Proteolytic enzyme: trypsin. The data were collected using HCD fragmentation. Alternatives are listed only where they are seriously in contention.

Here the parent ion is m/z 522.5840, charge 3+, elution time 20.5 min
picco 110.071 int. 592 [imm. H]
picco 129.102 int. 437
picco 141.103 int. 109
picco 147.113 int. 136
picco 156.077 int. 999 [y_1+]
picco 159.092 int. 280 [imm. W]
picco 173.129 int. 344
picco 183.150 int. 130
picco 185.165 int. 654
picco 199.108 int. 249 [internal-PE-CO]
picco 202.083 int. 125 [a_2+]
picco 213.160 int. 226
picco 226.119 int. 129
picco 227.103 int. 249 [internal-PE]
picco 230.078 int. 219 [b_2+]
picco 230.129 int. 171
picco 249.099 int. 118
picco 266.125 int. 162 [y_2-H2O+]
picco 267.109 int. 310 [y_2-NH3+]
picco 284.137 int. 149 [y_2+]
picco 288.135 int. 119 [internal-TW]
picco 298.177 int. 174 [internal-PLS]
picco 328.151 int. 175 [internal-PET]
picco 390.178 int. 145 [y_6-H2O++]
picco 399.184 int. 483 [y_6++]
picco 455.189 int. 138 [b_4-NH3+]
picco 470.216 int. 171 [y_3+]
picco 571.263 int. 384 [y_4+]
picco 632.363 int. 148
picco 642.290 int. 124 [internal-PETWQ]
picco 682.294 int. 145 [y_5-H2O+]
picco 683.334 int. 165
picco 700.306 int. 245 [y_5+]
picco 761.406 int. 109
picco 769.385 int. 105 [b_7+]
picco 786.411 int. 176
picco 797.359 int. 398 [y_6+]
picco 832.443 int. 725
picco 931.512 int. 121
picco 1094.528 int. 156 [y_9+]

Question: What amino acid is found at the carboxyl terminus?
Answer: It is histidine (H).

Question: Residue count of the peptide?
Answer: 13 residues.

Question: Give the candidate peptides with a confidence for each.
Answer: {"NDNKPLSPETWQH": "99%"}

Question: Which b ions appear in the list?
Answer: b2 and b7.

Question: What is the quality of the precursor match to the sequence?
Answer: Error in ppm: +2.0 (calculated m/z 522.5829).

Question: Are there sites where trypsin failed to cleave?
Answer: The peptide contains none.

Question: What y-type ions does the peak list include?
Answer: y1, y2, y3, y4, y5, y6 and y9.